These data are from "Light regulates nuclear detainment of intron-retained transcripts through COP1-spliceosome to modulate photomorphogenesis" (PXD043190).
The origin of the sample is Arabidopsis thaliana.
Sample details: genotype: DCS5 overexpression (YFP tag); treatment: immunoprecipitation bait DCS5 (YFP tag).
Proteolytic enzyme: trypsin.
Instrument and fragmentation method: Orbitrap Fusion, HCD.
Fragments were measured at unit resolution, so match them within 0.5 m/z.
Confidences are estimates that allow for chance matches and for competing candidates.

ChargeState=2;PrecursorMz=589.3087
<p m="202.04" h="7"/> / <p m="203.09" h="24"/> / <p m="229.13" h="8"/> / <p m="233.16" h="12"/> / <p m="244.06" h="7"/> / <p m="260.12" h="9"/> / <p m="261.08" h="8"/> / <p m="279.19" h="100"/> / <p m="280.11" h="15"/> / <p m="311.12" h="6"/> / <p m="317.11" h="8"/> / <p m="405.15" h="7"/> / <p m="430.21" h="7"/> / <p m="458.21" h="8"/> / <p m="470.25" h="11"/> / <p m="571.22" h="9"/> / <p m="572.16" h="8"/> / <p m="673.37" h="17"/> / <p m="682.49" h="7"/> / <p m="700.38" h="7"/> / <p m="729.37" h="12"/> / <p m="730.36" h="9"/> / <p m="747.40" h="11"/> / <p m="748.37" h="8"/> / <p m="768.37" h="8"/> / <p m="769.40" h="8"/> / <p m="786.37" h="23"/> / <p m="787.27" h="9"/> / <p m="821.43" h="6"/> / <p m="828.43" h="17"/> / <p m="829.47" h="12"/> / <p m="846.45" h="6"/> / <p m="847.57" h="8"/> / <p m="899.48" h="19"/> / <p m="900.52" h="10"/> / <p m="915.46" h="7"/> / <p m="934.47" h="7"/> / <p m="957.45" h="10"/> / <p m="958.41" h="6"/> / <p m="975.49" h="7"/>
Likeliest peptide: NSDLKDILPY 0.99
Theoretical neutral mass: 1176.6027 Da; Bonds covered: 6 of 9; Peptide ends: one end was not made by the enzyme; Order taken from the database: N1-S2, K5-D6, P9-Y10
Assignments: b2 at 202.04, y2 at 279.19, b3 at 317.11, b4 at 430.21, b6 at 673.37, y6 at 748.37, b7-H2O at 768.37, b7 at 786.37, b7 13C at 787.27, b8 at 899.48, b8 13C at 900.52